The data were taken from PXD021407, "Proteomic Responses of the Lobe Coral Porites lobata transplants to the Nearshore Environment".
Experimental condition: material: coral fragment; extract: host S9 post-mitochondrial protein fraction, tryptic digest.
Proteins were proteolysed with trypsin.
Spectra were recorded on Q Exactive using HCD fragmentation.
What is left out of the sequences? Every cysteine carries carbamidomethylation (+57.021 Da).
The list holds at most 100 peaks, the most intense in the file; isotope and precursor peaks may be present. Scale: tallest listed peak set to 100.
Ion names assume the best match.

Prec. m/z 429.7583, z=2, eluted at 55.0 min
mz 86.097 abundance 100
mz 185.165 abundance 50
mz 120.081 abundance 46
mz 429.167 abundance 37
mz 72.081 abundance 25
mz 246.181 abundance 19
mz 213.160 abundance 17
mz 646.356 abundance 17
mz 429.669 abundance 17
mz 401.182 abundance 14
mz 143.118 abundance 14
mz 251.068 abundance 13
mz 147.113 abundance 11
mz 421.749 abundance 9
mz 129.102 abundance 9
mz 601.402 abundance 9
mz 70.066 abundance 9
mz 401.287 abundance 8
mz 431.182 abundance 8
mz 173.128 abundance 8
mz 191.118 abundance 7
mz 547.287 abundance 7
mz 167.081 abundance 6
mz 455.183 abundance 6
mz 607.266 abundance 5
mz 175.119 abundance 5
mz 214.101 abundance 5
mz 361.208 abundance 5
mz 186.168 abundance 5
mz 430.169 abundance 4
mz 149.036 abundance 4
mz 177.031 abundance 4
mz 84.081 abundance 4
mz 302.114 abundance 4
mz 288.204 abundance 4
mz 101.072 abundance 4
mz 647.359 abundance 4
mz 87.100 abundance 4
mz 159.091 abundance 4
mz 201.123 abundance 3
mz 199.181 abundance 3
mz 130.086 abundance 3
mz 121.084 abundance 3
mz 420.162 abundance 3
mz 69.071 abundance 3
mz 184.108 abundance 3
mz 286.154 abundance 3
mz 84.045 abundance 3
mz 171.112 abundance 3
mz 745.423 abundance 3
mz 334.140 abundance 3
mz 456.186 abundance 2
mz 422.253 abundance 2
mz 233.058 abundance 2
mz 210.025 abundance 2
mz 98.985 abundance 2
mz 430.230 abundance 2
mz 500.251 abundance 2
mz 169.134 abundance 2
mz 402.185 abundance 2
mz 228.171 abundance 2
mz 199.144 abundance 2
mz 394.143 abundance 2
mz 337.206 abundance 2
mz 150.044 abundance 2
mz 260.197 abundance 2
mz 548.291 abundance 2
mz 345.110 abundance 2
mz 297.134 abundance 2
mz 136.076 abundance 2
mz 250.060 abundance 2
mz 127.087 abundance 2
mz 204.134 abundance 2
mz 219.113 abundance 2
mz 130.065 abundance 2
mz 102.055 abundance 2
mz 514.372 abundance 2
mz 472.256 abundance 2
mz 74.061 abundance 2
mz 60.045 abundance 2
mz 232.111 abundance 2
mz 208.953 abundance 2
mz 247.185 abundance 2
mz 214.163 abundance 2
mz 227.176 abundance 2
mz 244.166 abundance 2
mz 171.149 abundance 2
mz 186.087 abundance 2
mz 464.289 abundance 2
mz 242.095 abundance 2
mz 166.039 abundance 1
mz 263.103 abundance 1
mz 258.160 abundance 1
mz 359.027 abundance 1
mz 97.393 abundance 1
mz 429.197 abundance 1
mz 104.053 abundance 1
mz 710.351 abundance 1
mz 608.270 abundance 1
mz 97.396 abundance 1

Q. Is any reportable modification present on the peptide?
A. The answer is no.

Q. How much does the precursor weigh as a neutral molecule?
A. Computed: 857.502 Da. Method: (m/z − 1.00728) × 2.

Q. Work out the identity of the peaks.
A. 147.113 is y1 +K; 246.181 is y2 +V; 361.208 is y3 +D; 547.287 is y4 +W; 646.356 is y5 +V; 745.423 is y6 +V; 213.160 is b2 +IV; 129.102 is y1-H2O; 130.086 is y1-NH3; 228.171 is y2-H2O; 185.165 is a2; 171.149 is internal-VV-CO; 199.144 is internal-VV; 258.160 is internal-VW-CO; 286.154 is internal-VW; 302.114 is internal-WD; 401.182 is internal-VWD; 500.251 is internal-VVWD; 72.081 is immonium V; 84.081 is immonium K-NH3; 86.097 is immonium L/I; 159.091 is immonium W; 87.100 is immonium L/I isotope; 186.168 is a2 isotope; 214.163 is b2 isotope; 247.185 is y2 isotope; 402.185 is internal-VWD isotope; 548.291 is y4 isotope; 647.359 is y5 isotope

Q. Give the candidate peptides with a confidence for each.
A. IVVWDVK
Confidence: 99%

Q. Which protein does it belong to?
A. Cilia- and flagella-associated protein 52 (PLOB_00035883, A0ABN8P3G6), residues 155 to 161; it is shared, with other genes numbering 1.

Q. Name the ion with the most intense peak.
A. The signal at m/z 86.097 is annotated immonium L/I: the immonium ion of leucine or isoleucine.

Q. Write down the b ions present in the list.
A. b2.

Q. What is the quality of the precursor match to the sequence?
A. The m/z should be 429.7578 in theory, so the error is +1.1 ppm.